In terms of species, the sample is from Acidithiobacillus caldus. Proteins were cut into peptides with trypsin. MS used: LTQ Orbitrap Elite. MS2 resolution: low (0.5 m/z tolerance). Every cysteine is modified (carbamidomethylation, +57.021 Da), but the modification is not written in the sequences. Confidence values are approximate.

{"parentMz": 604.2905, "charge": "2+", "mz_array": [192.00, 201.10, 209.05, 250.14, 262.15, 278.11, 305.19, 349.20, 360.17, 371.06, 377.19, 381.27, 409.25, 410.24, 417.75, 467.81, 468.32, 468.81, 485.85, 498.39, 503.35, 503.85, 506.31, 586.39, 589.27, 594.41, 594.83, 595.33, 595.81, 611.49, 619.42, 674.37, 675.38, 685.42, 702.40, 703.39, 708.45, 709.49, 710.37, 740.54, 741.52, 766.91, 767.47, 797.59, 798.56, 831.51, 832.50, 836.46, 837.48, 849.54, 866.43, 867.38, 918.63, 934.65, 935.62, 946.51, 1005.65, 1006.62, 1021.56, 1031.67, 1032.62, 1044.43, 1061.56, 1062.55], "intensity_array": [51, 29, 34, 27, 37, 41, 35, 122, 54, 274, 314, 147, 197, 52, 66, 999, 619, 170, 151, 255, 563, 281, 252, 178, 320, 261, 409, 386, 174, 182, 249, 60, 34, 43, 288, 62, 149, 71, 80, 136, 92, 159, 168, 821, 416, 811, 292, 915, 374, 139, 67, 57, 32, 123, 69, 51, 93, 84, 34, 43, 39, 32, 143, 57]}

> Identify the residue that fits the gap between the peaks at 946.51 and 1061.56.
The gap amounts to 115.05; the matching residue is aspartate (D) at residue mass 115.03.

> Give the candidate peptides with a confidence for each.
[Gln->pyro-Glu]-QQHPDLPFDK (99%)

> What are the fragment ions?
y2 262.15, a3 349.20, b3-NH3 360.17, b3 377.19, y3 409.25, y3 13C 410.24, y4 506.31, b5 589.27, p-H2O^2 594.83, y5 619.42, a6 674.37, b6-NH3 685.42, b6 702.40, b6 13C 703.39, y7 831.51, y7 13C 832.50, b8 946.51, b9-NH3 1044.43, b9 1061.56, b9 13C 1062.55